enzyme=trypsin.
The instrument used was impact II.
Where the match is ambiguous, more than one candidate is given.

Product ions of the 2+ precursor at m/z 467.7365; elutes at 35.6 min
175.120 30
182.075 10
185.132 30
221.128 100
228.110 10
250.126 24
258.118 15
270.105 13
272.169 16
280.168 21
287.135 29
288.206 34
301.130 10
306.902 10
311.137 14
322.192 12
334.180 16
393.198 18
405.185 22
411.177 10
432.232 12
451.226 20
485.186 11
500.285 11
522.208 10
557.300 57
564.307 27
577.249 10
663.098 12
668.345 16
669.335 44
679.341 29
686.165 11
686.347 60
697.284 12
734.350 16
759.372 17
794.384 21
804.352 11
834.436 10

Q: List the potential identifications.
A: TFEGPDIR
How sure: 0.99

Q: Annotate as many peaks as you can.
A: 175.120 is y1, 288.206 is y2, 500.285 is y4, 557.300 is y5, 686.347 is y6, 668.345 is y6-H2O, 221.128 is a2

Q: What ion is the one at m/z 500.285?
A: m/z 500.285 = y4; the last 4 residues (PDIR), charge 1+.